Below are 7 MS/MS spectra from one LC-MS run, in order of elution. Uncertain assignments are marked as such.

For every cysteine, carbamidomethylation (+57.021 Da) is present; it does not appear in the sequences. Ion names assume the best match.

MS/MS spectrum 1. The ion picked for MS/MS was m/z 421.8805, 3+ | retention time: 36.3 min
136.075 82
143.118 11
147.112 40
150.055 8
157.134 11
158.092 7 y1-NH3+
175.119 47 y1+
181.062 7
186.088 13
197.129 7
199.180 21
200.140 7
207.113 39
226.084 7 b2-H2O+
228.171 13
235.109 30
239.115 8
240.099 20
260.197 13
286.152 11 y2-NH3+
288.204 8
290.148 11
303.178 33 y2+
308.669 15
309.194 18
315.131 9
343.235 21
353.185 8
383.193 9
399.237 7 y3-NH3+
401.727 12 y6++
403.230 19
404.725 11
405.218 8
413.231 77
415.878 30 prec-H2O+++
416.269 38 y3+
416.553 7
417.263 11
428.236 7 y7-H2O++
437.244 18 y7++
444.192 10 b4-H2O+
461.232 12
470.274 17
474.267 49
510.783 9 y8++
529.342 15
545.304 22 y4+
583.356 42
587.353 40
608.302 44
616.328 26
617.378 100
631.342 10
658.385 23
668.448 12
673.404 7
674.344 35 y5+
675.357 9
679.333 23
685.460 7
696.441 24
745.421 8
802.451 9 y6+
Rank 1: QDFAKEEIQR
Probability: 99%
Backbone bonds with an ion: 8 of 9; Residues whose order the peaks leave open: Q1-D2

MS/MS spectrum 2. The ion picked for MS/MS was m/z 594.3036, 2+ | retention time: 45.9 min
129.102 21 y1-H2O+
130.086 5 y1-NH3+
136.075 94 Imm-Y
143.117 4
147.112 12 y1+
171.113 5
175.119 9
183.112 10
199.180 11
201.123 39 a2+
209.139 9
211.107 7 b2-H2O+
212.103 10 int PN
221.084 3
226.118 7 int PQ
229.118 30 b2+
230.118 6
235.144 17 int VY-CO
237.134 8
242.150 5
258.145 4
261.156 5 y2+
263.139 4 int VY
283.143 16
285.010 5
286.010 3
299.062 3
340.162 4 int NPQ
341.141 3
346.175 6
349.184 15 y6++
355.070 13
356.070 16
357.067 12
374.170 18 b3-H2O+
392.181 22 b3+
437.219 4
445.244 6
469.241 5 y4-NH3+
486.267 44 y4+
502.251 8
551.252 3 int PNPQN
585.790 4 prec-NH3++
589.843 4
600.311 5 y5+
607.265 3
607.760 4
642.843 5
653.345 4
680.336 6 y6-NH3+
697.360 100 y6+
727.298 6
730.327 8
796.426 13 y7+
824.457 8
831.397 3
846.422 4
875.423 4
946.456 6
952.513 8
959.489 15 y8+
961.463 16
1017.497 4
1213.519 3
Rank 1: EVYVPNPQNK
Probability: 99%
Backbone bonds with an ion: 7 of 9; Residues whose order the peaks leave open: E1-V2, P7-Q8

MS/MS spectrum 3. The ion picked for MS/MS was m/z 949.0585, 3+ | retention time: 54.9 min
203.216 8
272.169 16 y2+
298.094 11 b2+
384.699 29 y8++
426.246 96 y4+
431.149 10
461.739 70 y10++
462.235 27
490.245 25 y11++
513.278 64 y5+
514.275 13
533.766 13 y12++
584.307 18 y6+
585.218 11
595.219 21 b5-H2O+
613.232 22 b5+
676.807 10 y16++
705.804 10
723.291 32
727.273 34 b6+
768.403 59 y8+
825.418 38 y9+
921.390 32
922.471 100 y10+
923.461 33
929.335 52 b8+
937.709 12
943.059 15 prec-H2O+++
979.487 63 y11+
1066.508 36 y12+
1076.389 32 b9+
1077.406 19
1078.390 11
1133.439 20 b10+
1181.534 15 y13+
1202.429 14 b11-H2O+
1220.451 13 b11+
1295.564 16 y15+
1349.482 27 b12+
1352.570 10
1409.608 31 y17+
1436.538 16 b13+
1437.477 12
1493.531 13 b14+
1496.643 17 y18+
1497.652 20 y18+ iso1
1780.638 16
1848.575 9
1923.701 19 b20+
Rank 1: HCDSINSDFGSESGGGGDSGPGPSASPGPR
Probability: 99%
Backbone bonds with an ion: 21 of 29; Residues whose order the peaks leave open: H1-C2, D3-I5, S7-D8, P23-S24, P27-G28, P29-R30

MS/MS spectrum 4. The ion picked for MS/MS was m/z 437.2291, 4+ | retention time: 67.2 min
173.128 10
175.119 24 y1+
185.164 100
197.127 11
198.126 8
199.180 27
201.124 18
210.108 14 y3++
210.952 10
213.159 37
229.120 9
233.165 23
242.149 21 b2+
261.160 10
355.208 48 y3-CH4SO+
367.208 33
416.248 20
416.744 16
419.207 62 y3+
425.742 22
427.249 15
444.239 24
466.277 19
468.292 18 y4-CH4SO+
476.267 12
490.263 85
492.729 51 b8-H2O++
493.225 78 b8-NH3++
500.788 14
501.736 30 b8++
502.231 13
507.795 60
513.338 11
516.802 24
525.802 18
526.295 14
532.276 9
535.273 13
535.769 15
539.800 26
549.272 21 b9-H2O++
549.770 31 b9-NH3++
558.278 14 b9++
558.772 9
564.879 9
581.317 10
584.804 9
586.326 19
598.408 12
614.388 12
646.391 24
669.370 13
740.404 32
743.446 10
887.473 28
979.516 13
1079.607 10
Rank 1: QILEHEHDLVLPM(ox)R
Probability: 90%
Backbone bonds with an ion: 5 of 13; Residues whose order the peaks leave open: Q1-I2, L3-D8, V10-L11, P12-M13

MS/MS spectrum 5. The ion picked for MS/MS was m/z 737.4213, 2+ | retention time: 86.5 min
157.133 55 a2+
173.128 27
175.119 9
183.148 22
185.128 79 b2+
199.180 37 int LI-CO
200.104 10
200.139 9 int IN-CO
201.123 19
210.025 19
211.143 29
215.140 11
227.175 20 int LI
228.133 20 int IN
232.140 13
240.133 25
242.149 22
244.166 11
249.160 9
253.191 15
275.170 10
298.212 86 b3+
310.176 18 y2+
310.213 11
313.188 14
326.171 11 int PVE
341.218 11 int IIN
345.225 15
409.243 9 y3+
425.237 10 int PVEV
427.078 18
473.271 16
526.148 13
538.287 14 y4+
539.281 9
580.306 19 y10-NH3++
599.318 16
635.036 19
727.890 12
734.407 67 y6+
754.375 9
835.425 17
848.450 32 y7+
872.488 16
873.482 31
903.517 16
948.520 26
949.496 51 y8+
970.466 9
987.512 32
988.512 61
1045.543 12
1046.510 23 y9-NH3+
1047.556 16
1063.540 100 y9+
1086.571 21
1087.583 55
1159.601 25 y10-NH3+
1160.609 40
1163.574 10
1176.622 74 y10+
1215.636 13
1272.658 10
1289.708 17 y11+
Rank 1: ALIINTNPVEVYK
Probability: 90%
Backbone bonds with an ion: 9 of 12; Residues whose order the peaks leave open: A1-L2, P8-V9, Y12-K13

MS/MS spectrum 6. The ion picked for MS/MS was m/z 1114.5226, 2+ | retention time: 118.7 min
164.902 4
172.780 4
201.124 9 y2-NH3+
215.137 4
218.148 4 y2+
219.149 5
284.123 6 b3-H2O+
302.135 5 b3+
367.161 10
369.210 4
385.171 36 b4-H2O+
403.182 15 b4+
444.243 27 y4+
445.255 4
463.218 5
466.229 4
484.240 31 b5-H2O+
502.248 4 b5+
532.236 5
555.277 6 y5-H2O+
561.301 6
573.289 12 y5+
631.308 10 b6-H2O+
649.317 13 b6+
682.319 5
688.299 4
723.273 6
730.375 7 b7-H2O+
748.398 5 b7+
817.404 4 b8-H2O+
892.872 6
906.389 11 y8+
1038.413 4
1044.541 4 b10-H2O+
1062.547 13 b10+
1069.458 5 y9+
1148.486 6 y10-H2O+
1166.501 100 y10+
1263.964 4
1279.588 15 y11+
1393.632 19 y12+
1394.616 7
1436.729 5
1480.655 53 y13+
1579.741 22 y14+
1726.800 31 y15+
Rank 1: DSVTVFVSNLPYSMDEPEAK
Probability: 99%
Backbone bonds with an ion: 13 of 19; Residues whose order the peaks leave open: D1-V3, S13-D15, P17-E18, A19-K20

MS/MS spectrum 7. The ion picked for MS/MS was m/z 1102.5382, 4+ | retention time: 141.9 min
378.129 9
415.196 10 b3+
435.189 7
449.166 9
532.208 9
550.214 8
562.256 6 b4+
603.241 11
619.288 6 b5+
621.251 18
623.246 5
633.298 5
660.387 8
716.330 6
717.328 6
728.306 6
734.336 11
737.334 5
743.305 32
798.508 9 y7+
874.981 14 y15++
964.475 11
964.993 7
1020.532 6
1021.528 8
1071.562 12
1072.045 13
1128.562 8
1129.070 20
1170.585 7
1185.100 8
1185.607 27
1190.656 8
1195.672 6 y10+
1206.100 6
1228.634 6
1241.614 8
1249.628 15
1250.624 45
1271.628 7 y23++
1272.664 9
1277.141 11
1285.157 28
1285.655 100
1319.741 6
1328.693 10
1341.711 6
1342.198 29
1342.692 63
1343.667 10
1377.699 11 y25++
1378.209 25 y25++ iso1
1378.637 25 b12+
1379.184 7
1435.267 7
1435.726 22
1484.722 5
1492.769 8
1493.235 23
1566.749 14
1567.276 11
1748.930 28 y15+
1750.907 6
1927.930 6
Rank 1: DIWFGTPEGEFVSMGVISDGNSYGIPDDLLYSFPVVIKDK
Probability: 60%
Competing matches: none of these [40%]
Looks chimeric with: TAFDDAIAELDTLNEDSYKDSTLIMQLLR [z=3] - 435.189 b4+; 550.214 b5+; 621.251 b6+; 660.387 y5+; 734.336 b7+

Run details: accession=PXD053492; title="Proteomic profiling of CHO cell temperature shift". The sample originates from Cricetulus griseus. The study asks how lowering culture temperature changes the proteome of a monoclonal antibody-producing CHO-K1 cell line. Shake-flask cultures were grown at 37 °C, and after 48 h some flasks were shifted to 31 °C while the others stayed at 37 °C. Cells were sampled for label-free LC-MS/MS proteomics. Conditions of this sample: strain: CHO-K1 (monoclonal antibody producing); material: cells; medium: SFM-II; treatment: temperature shift to 31 °C. Digestion of the proteins employed trypsin. Instrument: Orbitrap Eclipse (fragmentation by HCD).